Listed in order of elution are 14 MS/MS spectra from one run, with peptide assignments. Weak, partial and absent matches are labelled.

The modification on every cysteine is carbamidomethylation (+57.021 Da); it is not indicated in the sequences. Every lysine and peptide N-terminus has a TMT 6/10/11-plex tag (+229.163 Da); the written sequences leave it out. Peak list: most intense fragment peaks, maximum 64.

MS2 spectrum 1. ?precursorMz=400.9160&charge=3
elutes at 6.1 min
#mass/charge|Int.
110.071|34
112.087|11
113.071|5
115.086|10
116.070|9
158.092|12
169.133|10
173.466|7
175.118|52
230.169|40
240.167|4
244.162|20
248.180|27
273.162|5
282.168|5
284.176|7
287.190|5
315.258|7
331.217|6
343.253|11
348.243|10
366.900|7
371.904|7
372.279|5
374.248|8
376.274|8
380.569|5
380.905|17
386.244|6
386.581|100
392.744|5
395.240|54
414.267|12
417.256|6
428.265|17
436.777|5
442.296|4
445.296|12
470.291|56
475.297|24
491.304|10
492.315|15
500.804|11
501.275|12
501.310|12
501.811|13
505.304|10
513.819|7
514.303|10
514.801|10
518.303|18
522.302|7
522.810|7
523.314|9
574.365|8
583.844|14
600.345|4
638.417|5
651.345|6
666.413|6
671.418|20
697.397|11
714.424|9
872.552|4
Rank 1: LEELRRR
Chance of being right: 30%
Alternative assignments: anything else - 70%
What each peak is: imm R-NH3 (112.087) | y1-NH3 (158.092) | y1 (175.118) | intact tag (230.169) | y3²⁺ (244.162) | a1 (315.258) | y2 (331.217) | b1 (343.253) | precursor-NH3³⁺ (395.240) | y3-NH3 (470.291) | b6-NH3²⁺ (505.304) | b6²⁺ (513.819) | b4 (714.424)

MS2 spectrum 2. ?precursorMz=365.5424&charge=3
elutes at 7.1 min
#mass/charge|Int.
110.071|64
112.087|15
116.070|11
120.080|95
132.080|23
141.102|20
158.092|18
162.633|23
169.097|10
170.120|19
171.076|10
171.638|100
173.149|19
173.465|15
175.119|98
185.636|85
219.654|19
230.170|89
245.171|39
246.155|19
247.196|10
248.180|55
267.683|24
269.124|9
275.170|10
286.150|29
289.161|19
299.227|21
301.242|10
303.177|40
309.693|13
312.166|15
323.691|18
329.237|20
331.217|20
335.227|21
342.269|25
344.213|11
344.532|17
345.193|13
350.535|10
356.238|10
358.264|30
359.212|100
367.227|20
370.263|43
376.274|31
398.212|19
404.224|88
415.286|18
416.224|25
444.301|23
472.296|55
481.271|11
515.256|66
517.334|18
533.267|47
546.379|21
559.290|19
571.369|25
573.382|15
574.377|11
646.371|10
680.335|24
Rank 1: unknown

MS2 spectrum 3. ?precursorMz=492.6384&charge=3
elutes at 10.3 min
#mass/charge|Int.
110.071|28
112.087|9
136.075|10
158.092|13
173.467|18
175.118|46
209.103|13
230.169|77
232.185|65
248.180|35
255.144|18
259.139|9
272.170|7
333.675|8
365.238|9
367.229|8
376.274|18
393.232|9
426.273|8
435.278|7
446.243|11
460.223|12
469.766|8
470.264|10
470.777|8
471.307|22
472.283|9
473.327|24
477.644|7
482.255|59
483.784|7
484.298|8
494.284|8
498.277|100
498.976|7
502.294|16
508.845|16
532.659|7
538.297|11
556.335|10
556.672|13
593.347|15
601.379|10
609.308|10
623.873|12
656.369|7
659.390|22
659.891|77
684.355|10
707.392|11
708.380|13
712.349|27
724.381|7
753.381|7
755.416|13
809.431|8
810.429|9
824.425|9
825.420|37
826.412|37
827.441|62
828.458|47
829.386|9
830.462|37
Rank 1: no peptide assigned

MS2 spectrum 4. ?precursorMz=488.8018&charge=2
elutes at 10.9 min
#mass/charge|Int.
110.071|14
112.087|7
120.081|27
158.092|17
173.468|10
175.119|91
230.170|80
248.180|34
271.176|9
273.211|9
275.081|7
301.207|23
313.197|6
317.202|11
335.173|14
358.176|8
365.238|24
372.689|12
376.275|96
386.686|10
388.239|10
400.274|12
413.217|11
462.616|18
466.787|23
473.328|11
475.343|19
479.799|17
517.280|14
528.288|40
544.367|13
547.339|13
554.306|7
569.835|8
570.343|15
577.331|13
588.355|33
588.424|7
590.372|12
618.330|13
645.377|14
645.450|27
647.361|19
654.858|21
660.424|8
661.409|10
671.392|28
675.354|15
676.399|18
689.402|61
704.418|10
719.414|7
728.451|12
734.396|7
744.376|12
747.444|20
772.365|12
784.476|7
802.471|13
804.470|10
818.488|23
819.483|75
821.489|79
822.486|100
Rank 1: AVSTTIR
Chance of being right: 70%
Alternative assignments: anything else - 30%
What each peak is: imm R-NH3 (112.087) | y1-NH3 (158.092) | y1 (175.119) | intact tag (230.170) | y2-NH3 (271.176) | a1 (273.211) | b1 (301.207) | b2 (400.274) | precursor-H2O²⁺ (479.799) | b4-H2O (570.343) | y5 (577.331) | b4 (588.355) | a5 (661.409) | b5-H2O (671.392) | y6 (676.399) | b5 (689.402) | b6-H2O (784.476)

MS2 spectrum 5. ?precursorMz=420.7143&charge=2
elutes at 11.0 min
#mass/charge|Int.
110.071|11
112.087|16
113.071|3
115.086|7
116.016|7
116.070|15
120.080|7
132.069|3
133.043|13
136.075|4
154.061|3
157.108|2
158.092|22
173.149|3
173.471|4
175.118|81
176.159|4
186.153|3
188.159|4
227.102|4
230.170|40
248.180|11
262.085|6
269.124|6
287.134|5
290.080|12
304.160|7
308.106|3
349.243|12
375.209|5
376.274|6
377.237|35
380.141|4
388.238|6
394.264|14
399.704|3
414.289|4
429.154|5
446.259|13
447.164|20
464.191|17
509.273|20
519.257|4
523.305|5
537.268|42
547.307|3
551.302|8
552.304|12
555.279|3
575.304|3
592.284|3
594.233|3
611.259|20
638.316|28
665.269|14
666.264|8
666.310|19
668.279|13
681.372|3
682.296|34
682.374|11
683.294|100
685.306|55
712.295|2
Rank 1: unknown

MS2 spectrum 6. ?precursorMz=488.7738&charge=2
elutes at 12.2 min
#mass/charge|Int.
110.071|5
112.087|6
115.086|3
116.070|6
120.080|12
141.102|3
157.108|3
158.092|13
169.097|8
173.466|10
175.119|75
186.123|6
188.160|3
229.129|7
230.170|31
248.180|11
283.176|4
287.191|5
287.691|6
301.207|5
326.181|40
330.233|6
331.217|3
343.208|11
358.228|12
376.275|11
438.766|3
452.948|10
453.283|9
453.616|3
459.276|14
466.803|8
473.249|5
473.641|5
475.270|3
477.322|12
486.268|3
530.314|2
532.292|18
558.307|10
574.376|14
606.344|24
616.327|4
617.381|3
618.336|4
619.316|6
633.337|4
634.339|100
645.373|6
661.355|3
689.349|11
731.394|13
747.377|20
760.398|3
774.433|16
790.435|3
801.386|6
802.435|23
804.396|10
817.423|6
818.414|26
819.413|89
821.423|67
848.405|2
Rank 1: GAEFPAR
Chance of being right: 30%
Alternative assignments: anything else - 70%
What each peak is: imm R-NH3 (112.087) | imm F (120.080) | y1-H2O (157.108) | y1-NH3 (158.092) | y1 (175.119) | y2-NH3 (229.129) | intact tag (230.170) | b1 (287.191) | y3-NH3 (326.181) | a2 (330.233) | y3 (343.208) | b2 (358.228) | a3 (459.276) | y4-NH3 (473.249) | a4 (606.344) | b4-H2O (616.327) | y5 (619.316) | b4 (634.339) | b5 (731.394) | a6 (774.433) | b6 (802.435)

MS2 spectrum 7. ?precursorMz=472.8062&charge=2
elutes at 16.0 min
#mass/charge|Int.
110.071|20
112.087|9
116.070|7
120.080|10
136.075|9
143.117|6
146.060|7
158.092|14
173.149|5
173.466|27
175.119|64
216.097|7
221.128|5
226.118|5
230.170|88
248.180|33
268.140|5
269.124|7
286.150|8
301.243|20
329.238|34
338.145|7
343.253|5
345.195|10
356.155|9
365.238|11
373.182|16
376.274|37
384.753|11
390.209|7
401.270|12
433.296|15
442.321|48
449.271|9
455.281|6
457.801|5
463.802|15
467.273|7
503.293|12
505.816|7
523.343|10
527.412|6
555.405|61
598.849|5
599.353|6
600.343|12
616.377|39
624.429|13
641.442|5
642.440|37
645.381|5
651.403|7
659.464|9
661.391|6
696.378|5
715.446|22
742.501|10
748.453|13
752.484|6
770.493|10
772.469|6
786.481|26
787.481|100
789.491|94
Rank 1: VILGASR
Chance of being right: 45%
Alternative assignments: anything else - 55%
What each peak is: imm R-NH3 (112.087) | y1-NH3 (158.092) | y1 (175.119) | internal GAS (216.097) | intact tag (230.170) | a1 (301.243) | b1 (329.238) | y4-NH3 (373.182) | y4 (390.209) | b2 (442.321) | precursor-H2O²⁺ (463.802) | y5 (503.293) | a3 (527.412) | b3 (555.405) | y6-NH3 (599.353) | y6 (616.377) | a6 (742.501) | b6-H2O (752.484) | b6 (770.493)

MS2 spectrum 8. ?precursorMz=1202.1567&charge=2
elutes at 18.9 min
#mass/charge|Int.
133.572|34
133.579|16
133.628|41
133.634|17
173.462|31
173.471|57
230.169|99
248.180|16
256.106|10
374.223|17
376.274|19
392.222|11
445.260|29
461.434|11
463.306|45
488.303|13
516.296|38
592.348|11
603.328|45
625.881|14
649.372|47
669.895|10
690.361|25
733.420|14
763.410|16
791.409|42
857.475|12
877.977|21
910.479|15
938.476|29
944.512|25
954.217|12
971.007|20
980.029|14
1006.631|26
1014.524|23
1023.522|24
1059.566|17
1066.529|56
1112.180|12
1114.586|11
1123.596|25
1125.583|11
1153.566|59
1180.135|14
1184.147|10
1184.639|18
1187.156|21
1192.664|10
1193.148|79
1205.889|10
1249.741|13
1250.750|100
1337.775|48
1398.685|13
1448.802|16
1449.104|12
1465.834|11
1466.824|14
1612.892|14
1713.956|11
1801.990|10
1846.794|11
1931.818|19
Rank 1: no reliable match

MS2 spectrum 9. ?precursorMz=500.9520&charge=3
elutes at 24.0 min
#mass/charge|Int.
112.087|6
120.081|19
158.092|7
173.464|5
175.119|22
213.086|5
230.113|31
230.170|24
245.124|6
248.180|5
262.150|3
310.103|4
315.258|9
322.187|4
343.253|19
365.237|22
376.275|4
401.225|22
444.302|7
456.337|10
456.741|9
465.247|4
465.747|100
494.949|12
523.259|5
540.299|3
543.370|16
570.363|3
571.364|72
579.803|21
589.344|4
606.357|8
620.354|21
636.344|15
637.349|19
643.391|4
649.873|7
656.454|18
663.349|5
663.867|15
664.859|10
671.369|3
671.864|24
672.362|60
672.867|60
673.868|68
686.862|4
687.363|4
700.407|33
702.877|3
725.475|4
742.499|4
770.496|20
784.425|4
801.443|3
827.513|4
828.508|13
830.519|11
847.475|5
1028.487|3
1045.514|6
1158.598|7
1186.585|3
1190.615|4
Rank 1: none found

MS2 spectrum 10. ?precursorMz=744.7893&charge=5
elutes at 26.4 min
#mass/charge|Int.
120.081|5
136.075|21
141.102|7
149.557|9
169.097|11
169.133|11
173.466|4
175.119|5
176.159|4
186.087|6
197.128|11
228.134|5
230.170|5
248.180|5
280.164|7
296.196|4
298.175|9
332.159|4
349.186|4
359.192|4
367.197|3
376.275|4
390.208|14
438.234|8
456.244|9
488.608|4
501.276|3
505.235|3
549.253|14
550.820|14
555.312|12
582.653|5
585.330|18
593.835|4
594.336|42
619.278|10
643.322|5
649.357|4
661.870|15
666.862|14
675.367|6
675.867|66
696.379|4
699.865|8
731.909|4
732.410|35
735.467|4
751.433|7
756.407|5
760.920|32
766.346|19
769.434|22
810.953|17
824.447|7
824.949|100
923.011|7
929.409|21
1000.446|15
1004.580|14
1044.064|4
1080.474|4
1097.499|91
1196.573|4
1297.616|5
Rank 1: unidentified

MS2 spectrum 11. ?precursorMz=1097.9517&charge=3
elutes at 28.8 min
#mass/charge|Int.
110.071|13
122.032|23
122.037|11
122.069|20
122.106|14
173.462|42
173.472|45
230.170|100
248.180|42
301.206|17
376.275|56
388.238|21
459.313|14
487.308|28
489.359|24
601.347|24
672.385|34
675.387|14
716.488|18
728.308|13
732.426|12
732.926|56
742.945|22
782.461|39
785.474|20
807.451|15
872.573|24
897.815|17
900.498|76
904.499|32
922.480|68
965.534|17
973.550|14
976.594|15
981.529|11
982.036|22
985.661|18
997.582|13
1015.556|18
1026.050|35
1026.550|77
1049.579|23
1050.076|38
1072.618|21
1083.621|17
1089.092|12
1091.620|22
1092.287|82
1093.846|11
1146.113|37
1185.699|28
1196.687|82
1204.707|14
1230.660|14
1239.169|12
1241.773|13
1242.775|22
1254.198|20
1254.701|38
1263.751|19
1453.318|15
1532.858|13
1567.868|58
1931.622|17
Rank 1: unidentified

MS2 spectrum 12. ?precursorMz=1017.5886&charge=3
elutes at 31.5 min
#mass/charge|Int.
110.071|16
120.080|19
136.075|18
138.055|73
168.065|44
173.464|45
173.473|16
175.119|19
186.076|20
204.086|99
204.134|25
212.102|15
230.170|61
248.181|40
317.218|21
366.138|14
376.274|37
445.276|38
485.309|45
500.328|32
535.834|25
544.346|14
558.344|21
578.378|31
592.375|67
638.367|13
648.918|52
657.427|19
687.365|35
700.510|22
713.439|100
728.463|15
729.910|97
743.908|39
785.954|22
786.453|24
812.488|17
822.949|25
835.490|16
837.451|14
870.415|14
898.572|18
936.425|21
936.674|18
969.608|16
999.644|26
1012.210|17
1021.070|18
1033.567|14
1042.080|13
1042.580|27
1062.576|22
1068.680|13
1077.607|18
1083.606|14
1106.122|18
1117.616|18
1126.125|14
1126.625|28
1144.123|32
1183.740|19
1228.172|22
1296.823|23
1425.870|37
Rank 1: no confident match

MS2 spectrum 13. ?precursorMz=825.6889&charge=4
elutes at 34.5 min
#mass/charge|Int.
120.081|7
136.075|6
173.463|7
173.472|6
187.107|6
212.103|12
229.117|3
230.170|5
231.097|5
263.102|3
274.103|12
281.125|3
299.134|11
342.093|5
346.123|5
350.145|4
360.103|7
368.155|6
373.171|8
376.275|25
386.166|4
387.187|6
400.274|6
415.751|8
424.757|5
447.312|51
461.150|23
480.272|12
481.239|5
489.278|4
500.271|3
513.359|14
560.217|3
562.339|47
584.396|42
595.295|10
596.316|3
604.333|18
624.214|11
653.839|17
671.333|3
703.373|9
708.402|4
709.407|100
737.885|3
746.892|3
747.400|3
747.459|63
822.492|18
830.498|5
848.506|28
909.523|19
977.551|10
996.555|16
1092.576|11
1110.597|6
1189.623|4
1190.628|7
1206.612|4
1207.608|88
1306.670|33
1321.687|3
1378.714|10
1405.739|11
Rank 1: none found

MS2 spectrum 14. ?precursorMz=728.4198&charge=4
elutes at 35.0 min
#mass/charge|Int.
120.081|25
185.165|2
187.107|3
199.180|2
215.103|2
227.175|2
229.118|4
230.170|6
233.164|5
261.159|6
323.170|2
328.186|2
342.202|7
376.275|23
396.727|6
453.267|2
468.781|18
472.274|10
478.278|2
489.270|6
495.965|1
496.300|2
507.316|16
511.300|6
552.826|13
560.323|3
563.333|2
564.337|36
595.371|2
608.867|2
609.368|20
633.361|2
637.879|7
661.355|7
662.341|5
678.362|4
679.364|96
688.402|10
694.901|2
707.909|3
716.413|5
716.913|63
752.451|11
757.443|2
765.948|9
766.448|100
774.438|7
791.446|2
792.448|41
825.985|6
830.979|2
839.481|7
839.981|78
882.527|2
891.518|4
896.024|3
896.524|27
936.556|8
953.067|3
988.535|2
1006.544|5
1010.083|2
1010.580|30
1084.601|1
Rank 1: no confident match

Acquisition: Sample: Thermochaetoides thermophila. Recorded for this sample: strain: CGMCC 3.17990; material: mycelium; medium: CCM medium; time: 3 days growth; temperature: 30, 50 and 55 °C mixed in one TMT set; fraction: 16. Digestion enzyme: trypsin. MS instrument: Q Exactive Plus | fragmentation: HCD.